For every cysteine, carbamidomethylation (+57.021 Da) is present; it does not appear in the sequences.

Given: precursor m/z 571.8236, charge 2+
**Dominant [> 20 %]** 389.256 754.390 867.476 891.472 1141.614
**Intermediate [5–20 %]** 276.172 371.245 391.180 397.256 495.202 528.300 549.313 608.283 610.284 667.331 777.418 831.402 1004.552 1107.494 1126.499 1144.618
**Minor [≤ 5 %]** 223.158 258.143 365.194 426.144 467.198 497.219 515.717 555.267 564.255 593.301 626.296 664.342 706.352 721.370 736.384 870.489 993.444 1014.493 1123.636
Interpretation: FKIPEMHLK
Estimated probability: 0.99
Close rivals: n/a
Formula: C54H87N13O12S; Calculated monoisotopic mass: 1141.6318 Da; Explained intensity: 47%; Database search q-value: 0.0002; Order not shown by the fragments: F1-K2, P4-E5, H7-K9
Peak annotations: {"397.256": "y3", "528.300": "y4", "754.390": "y6", "867.476": "y7", "276.172": "b2", "389.256": "b3", "736.384": "y6-H2O", "371.245": "b3-H2O", "495.202": "internal PEMH", "608.283": "internal PEMHL"}
Further peaks fit a co-eluting peptide: HINIDQFVR/2 at m/z 571.31, with b3 365.194, y4 549.313, b5 593.301, y5 664.342, y7 891.472, y8 1004.552

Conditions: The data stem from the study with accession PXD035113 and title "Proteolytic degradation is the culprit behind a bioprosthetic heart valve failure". Sample species: Homo sapiens. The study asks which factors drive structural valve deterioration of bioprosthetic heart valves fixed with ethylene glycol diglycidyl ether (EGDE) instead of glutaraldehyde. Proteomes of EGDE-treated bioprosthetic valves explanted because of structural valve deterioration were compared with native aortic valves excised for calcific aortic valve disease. Digested with trypsin. Spectrometer: maXis.